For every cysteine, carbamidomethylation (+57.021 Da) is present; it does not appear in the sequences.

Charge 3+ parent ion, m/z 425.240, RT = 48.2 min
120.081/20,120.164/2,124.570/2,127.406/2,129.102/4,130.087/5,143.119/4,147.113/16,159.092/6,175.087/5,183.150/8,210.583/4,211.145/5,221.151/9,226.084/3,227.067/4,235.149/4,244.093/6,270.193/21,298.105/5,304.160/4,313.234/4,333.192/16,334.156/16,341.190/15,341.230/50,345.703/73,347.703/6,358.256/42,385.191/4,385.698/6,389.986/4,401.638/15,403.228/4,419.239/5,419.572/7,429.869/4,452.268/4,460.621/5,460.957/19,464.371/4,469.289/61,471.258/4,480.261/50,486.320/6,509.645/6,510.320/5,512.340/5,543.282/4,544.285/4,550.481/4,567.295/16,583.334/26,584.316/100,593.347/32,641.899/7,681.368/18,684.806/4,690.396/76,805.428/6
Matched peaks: 147.113 y_1 +K; 333.192 y_2 +W; 480.261 y_3 +F; 593.347 y_4 +L; 690.396 y_5 +P; 345.703 y_5++; 805.428 y_6 +N(deam); 270.193 b_2 +RL; 341.230 b_3 +A; 469.289 b_4 +Q; 235.149 b_4++; 584.316 b_5 +N(deam); 681.368 b_6 +P; 341.190 b_6++; 129.102 y_1-H2O; 130.087 y_1-NH3; 567.295 b_5-NH3; 313.234 a_3; 419.239 precursor-H2O+++; 183.150 internal PL-CO; 211.145 internal PL; 244.093 internal QN(deam); 334.156 internal FW; 120.081 imm F; 159.092 imm W; 419.572 precursor-H2O+++ M+1
Match: RLAQN(deam)PLFWK
Reliability: 99%
PTMs: deamidation on N5; Molecular formula: C61H92N16O14; Calculated monoisotopic mass: 1272.6979 Da; Matched intensity: 73%; Bonds covered: 8 of 9; Observed mass: 1272.698 Da; Order not shown by the fragments: R1-L2

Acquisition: Source organism: Homo sapiens. The digestion used trypsin. The peptide ions were fragmented by HCD.